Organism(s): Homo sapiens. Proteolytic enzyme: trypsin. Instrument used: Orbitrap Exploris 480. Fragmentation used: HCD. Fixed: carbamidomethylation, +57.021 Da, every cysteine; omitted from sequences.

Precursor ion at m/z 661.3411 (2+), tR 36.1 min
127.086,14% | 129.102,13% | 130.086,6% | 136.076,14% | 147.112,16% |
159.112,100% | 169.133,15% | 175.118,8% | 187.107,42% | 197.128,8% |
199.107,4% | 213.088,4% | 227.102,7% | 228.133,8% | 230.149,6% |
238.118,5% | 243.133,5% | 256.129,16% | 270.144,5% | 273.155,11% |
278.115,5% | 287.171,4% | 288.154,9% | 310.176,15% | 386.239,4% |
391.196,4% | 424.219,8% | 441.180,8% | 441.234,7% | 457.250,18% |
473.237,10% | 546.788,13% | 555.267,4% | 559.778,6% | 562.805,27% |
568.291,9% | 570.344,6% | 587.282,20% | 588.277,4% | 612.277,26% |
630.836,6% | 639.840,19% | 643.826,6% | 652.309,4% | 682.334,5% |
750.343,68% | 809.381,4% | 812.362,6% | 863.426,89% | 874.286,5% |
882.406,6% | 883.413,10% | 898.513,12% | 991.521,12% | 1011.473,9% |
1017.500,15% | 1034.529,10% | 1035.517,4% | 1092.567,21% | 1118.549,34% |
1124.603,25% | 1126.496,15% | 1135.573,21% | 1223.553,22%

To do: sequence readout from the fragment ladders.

The precursor is at m/z 661.3411, its charge is 2+, and its neutral mass is 1320.668 Da.

y series, C-terminal end first, starting from the mass of water plus a proton (19.018):
y1 147.112: +128.094 = K
y2 310.176: +163.064 = Y
y3 473.237: +163.061 = Y
y4 587.282: +114.045 = N
y5 750.343: +163.061 = Y
y6 863.426: +113.083 = L/I
y7 1034.529: +171.103 = K(+43.01)
y8 1135.573: +101.044 = T
Spacing between the final y ion and MH+: 186.10 = a gap that fits S + V (order open)

b series, read from the N-terminus, beginning at a proton (1.007):
b2 187.107: +186.100 = a gap that fits S + V (order open)
b3 288.154: +101.047 = T

These singly charged ions give only part of the sequence: [gap 186.100]TK[+43.0058]LYNYYK. Each L may be isoleucine.

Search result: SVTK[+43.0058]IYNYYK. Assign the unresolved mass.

186.100: SV, 186.100 by calculation
Whole peptide: calculated 1320.671 Da, measured 1320.668.

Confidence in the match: 90%
Explained peaks:
| m/z | ion |
|---|---|
| 147.112 | y1 |
| 310.176 | y2 |
| 473.237 | y3 |
| 587.282 | y4 |
| 750.343 | y5 |
| 863.426 | y6 |
| 1034.529 | y7 |
| 1135.573 | y8 |
| 568.291 | y8 2+ |
| 187.107 | b2 |
| 288.154 | b3 |
| 129.102 | y1-H2O |
| 130.086 | y1-NH3 |
| 1017.500 | y7-NH3 |
| 1118.549 | y8-NH3 |
| 559.778 | y8-NH3 2+ |
| 270.144 | b3-H2O |
| 159.112 | a2 |
| 273.155 | internal TK[+43.0058] |
| 278.115 | internal YN |
| 386.239 | internal TK[+43.0058]I |
| 391.196 | internal IYN |
| 136.076 | Y immonium |